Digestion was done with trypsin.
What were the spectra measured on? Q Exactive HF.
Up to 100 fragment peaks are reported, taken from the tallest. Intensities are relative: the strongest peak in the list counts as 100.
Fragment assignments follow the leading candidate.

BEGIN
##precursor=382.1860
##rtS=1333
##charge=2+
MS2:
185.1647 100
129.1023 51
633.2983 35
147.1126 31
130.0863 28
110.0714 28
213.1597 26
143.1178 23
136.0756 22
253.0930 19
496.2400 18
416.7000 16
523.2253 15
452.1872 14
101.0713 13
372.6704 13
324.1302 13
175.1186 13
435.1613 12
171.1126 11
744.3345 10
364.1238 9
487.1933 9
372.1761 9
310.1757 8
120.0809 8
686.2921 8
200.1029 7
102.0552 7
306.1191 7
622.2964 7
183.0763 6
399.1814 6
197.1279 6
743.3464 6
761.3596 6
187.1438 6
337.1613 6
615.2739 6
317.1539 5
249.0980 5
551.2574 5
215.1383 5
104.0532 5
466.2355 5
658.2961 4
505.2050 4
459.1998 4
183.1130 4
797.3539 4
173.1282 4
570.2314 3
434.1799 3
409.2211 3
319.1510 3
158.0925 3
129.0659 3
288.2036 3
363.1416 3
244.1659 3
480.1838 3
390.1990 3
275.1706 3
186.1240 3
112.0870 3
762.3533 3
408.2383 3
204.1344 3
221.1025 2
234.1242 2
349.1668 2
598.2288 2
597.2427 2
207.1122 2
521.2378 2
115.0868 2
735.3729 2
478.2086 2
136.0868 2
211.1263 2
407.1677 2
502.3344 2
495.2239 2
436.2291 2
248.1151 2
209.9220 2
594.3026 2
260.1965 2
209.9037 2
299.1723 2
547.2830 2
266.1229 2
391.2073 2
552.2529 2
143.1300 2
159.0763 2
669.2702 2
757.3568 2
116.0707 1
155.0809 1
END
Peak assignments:
m/z 147.11: y1
m/z 204.13: y2
m/z 275.17: y3
m/z 390.20: y4
m/z 521.24: y5
m/z 129.10: y1-H2O
m/z 130.09: y1-NH3
m/z 186.12: y2-H2O
m/z 102.06: a1
m/z 215.14: a2
m/z 104.05: immonium M
Interpretation: EIMDAGK
Conf.: 90%
Runners-up: none
Chemical formula: C31H54N8O12S; Explained intensity: 17%; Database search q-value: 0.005; Observed mass: 762.357 Da; Residues the ladder does not order: E1-I2